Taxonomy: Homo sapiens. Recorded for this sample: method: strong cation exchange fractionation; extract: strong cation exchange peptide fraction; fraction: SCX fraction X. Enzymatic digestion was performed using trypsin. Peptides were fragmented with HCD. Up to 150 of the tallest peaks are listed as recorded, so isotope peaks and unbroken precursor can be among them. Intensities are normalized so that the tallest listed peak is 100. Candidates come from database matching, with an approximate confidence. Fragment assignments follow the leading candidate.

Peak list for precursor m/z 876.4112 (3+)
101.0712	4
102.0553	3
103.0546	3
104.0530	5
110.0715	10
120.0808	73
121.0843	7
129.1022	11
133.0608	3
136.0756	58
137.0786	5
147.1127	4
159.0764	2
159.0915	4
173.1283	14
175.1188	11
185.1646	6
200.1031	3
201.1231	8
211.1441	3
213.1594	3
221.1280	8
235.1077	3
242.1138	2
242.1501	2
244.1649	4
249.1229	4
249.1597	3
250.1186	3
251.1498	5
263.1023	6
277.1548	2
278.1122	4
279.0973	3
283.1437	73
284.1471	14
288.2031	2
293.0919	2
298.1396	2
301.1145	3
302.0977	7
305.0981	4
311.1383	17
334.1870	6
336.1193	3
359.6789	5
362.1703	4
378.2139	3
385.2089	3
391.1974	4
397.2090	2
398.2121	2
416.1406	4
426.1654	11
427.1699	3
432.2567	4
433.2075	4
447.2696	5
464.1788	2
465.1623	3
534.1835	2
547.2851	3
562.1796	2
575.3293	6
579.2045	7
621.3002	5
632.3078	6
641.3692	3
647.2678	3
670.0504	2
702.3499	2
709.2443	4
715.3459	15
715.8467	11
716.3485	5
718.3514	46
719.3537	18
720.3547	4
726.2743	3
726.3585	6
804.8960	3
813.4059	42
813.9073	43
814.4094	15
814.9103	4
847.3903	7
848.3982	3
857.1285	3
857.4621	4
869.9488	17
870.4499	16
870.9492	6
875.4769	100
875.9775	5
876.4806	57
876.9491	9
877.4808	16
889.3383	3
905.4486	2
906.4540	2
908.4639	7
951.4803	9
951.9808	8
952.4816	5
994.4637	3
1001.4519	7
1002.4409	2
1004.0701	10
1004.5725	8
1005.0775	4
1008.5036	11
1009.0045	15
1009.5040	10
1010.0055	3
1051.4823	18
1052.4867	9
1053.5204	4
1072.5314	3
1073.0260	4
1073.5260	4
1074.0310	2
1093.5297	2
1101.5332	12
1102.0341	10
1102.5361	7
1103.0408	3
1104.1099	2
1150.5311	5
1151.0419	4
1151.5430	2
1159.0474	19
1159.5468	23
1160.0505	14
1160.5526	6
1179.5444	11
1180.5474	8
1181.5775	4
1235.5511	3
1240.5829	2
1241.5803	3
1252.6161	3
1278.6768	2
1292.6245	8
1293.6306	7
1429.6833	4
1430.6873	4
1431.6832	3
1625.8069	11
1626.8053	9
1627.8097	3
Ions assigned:
a2: 283.1437
imm F: 120.0808
imm Y: 136.0756
y6: 718.3514
y14^2 isotope: 813.9073
y14^2: 813.4059
y20^2 isotope: 1159.5468
y20^2: 1159.0474
y6 isotope: 719.3537
y9: 1051.4823
y15^2: 869.9488
b2: 311.1383
y15^2 isotope: 870.4499
y17^2 isotope: 1009.0045
y12^2: 715.3459
y14^2 2nd isotope: 814.4094
a2 isotope: 284.1471
y20^2 2nd isotope: 1160.0505
y19^2: 1101.5332
y1: 175.1188
y17^2: 1008.5036
b3: 426.1654
y14: 1625.8069
y12^2 isotope: 715.8467
y10: 1179.5444
imm H: 110.0715
y19^2 isotope: 1102.0341
y17^2 2nd isotope: 1009.5040
y9 isotope: 1052.4867
y16^2: 951.4803
y14 isotope: 1626.8053
y10 isotope: 1180.5474
y16^2 isotope: 951.9808
y11: 1292.6245
y19^2 2nd isotope: 1102.5361
internal-DGE: 302.0977
imm F isotope: 121.0843
y7: 847.3903
y11 isotope: 1293.6306
y15^2 2nd isotope: 870.9492
y20^2 3rd isotope: 1160.5526
internal-PVHLQ: 575.3293
internal-PVH: 334.1870
internal-LPVH: 447.2696
y6^2: 359.6789
internal-HL: 251.1498
y5: 621.3002
y16^2 2nd isotope: 952.4816
imm Y isotope: 137.0786
y20-NH3^2: 1150.5311
y12^2 2nd isotope: 716.3485
y12: 1429.6833
internal-NYL: 391.1974
internal-NY: 278.1122
imm Q: 101.0712
y12 isotope: 1430.6873
y20-NH3^2 isotope: 1151.0419
b6-NH3: 709.2443
internal-DGEN: 416.1406
y14^2 3rd isotope: 814.9103
y6 2nd isotope: 720.3547
internal-YD: 279.0973
y14 2nd isotope: 1627.8097
y14-NH3^2: 804.8960
internal-GEN: 301.1145
y17^2 3rd isotope: 1010.0055
y7 isotope: 848.3982
b7: 889.3383
b6: 726.2743
internal-YDG: 336.1193
imm E: 102.0553
y8: 994.4637
internal-YL-CO: 249.1597
b3 isotope: 427.1699
y12 2nd isotope: 1431.6832
y19^2 3rd isotope: 1103.0408
internal-NY-CO: 250.1186
internal-LP: 211.1441
internal-YDGE: 465.1623
y21^2: 1240.5829
y20-NH3^2 2nd isotope: 1151.5430
internal-LQ: 242.1501
internal-YL: 277.1548
internal-GENY: 464.1788
Best candidate: FYDGENYLPVHLQGFEPPGYER [secure, 99%]
Mods: none
Mass error: -0.4 ppm
Intensity explained: 67%
Bond coverage: 16 of 21
Protein: Myogenin (MYOG, P15173)
Position in protein: 16-37
Taxon: Homo sapiens
Neutral mass: 2626.212 Da